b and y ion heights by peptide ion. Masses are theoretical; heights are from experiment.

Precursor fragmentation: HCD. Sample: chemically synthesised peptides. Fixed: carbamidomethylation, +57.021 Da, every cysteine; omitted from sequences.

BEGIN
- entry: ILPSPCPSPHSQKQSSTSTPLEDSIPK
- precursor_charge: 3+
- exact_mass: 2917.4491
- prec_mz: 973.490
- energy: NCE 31
M/Z  int  annotation
147.1128  63  y1
227.1754  280  b2
244.1656  999  y2
324.2282  15  b3
357.2496  27  y3
411.2602  18  b4
444.2816  169  y4
559.3086  62  y5
688.3512  24  y6
809.4202  52  y15++
866.4278  108  b16++
916.9516  25  b17++
916.9655  25  y17++
999.5357  86  y9
1034.0212  89  y19++
1086.5677  94  y10
1126.0637  276  y21++
1187.6154  77  y11
1206.0790  24  y22++
1254.6053  183  y23++
1274.6475  85  y12
1298.1215  48  y24++
1346.6478  137  y25++
1361.6794  110  y13
END

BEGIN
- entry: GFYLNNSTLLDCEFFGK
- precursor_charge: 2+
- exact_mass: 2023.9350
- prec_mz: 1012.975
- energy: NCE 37
M/Z  int  annotation
147.1128  178  y1
204.1343  803  y2
205.0972  575  b2
351.2027  999  y3
368.1605  657  b3
481.2445  28  b4
498.2711  577  y4
627.3137  210  y5
787.3444  395  y6
902.3713  450  y7
1015.4553  291  y8
1128.5394  174  y9
1229.5870  122  y10
1316.6191  86  y11
1430.6620  26  y12
1544.7050  31  y13
END

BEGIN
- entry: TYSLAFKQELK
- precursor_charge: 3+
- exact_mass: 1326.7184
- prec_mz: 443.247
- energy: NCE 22
M/Z  int  annotation
147.1128  27  y1
260.1969  59  y2
265.1183  92  b2
323.2001  3  y5++
352.1503  8  b3
389.2395  3  y3
396.7343  13  y6++
432.2529  64  y7++
488.7949  42  y8++
517.2980  19  y4
532.3110  999  y9++
534.7717  9  b9++
613.8426  309  y10++
645.3930  19  y5
683.3399  2  b6
792.4614  28  y6
863.4985  43  y7
END

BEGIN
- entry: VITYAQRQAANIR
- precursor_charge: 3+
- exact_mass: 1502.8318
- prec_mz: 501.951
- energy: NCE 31
M/Z  int  annotation
175.1190  34  y1
213.1598  75  b2
288.2030  4  y2
314.2074  6  b3
414.7436  8  y7++
473.2831  10  y4
478.7729  20  y8++
514.2914  101  y9++
544.3202  10  y5
595.8231  150  y10++
646.3469  999  y11++
672.3787  19  y6
702.8890  139  y12++
END